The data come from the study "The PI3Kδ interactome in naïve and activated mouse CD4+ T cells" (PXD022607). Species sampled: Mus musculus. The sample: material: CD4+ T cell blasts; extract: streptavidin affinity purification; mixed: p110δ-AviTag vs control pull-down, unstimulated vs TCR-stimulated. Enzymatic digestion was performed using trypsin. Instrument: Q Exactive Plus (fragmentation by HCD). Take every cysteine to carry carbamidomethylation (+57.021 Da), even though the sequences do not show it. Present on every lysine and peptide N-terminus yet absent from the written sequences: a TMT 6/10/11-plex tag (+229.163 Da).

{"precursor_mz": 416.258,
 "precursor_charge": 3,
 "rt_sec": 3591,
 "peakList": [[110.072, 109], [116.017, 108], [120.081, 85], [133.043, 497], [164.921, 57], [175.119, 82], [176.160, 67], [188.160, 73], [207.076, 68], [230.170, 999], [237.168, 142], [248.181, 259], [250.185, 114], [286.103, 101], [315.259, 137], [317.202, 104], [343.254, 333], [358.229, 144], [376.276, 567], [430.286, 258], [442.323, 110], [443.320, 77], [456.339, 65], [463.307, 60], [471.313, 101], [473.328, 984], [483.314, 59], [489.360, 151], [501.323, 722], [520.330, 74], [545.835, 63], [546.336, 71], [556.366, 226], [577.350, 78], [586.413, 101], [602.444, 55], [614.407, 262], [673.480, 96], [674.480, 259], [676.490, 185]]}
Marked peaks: [(133.043, "imm C(cam)"), (230.170, "intact tag"), (237.168, "y2^2+"), (315.259, "a1"), (343.254, "b1"), (376.276, "y1"), (430.286, "b2"), (473.328, "y2"), (483.314, "b3-H2O"), (501.323, "b3"), (586.413, "a4"), (614.407, "b4")]
Putative peptide: LSALCPK, firm, 99%
Elemental formula: C50[13C]8H101N11[15N]2O14S | Monoisotopic mass: 1245.7521 Da | Explained intensity: 62% | Cleavages seen: 6 of 6 | Organism: Mus musculus | Precursor neutral mass: 1245.752 Da | Residues the ladder does not order: none